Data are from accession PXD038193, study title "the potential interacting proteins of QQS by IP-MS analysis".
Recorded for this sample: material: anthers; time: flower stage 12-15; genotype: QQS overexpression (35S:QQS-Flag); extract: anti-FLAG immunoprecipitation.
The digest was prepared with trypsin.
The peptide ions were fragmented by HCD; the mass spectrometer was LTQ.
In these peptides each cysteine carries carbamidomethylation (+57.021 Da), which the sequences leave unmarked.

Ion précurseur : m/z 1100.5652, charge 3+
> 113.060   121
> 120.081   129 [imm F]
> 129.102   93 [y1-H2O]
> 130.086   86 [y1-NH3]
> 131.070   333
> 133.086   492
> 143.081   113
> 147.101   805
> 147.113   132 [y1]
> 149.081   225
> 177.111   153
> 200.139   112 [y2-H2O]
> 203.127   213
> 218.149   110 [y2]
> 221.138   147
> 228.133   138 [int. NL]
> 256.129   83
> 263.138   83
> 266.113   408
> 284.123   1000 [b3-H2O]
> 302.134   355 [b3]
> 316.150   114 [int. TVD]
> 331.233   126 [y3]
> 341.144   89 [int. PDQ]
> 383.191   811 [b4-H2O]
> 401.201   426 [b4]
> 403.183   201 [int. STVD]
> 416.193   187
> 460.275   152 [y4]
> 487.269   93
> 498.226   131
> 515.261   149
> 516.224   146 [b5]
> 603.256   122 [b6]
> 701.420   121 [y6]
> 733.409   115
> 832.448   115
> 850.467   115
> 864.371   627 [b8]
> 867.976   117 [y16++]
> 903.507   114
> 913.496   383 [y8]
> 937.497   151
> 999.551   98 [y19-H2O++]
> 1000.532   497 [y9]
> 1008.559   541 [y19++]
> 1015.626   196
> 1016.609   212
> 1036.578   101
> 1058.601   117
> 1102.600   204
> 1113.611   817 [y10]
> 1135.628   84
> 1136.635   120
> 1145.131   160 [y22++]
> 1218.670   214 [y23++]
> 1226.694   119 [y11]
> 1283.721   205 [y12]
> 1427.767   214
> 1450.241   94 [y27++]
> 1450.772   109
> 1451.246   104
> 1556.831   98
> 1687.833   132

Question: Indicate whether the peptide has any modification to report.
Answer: Yes, it bears acetylation on the N-terminus.

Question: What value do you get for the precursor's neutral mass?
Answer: That works out to 3298.674 Da: (m/z − 1.00728) × 3.

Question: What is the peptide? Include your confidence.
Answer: [Acetyl]-ASTVDSNFFSSVPALHSNLGLLSPDQIELAK 99%

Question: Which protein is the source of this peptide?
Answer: UDP-sugar pyrophosphorylase (USP, Q9C5I1), residues 2 to 32 (shared; other genes: 3).